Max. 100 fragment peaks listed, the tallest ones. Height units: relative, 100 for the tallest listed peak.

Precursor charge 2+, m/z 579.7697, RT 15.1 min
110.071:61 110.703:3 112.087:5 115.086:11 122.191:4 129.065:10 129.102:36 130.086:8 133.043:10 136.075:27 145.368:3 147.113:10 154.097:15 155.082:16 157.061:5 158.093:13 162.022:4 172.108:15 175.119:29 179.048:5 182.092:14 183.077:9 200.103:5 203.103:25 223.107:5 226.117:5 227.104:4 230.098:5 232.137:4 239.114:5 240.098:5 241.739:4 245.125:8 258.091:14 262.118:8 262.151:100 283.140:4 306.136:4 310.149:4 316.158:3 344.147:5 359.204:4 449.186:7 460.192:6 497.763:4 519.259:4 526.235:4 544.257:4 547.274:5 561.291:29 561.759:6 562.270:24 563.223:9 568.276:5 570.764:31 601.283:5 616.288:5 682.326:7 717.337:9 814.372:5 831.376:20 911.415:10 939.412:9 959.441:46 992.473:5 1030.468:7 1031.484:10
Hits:
1. QAGANTRPC[Carbamidomethyl]PS: 99%
Mass error: +0.1 ppm; Cleavages seen: 7 of 10; Species: Homo sapiens; Cleavage: one end was not made by the enzyme; Stretches of unproven order: G3-A4, P8-C9, P10-S11
Labelled peaks: y9 (959.441), parent-18(2+) (570.764), y2 (203.103), y7 (831.376), a2 (172.108), b2-18 (182.092), imm. C(cam) (133.043), b2-17 (183.077), y6 (717.337), b9-17 (939.412), b7-17 (682.326), y10 (1030.468), y4 (460.192), b3-17 (240.098), y5 (616.288), imm. R-17 (112.087), b3-18 (239.114), b2 (200.103), b4-18 (310.149), b6-17 (526.235)

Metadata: Sample origin: Homo sapiens. The sample: material: urine; method: Orbitrap Exploris 480, FAIMS 3 compensation voltages, 180 min gradient. Proteolytic enzyme: trypsin. Fragmentation was carried out by HCD.